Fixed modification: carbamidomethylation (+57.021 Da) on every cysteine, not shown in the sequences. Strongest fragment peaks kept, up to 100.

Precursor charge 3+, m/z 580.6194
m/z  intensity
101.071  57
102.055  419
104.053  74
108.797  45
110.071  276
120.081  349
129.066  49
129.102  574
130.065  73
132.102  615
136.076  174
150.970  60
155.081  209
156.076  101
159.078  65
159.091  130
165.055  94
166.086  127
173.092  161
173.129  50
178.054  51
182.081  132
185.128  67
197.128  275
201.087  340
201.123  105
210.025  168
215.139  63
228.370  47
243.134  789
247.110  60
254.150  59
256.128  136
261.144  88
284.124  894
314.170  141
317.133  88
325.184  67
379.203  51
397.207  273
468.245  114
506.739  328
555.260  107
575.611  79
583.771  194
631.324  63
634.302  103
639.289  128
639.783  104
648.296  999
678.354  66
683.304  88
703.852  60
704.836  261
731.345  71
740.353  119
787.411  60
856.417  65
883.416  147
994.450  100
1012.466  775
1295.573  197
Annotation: y(1) = 132.102, y(2) = 261.144, y(6) = 631.324, b(7) = 683.304, b(9) = 883.416, b(10) = 1012.466, b(10) 2+ = 506.739, b(11) 2+ = 555.260, b(12) 2+ = 583.771, b(13) = 1295.573, b(13) 2+ = 648.296, b(14) 2+ = 704.836, b(15) 2+ = 740.353, y(2)-H2O = 243.134, y(3)-H2O = 314.170, b(3)-NH3 = 256.128, b(10)-H2O = 994.450, b(13)-H2O 2+ = 639.289, b(13)-NH3 2+ = 639.783, b(15)-H2O 2+ = 731.345, internal PG = 155.081, internal AE-CO = 173.092, internal SL-CO = 173.129, internal LA = 185.128, internal AE = 201.087, internal SL = 201.123, internal EPG = 284.124, internal LEPG = 397.207, internal PGELA = 468.245, immonium E = 102.055, immonium H = 110.071
Proposed peptide: KGSDHSASLEPGELAEL (99%)
Chemical formula: C73H118N20O29
Calculated mass: 1738.8374 Da
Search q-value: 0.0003
Taxon: Homo sapiens

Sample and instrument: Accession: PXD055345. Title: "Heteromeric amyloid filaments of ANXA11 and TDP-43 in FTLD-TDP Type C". This sample is of Homo sapiens origin. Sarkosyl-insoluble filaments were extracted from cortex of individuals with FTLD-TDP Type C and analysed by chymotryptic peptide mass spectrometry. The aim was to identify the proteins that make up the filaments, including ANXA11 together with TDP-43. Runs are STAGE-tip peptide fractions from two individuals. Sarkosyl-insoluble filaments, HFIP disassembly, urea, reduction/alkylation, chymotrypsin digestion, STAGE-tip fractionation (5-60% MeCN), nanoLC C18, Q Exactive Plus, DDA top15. Recorded for this sample: material: prefrontal cortex, sarkosyl-insoluble filament extract; clinical group: FTLD-TDP type C; extract: sarkosyl-insoluble, chymotrypsin digest; fraction: 1. The peptides come from proteins digested with chymotrypsin. Instrument: Q Exactive Plus; fragmentation: HCD.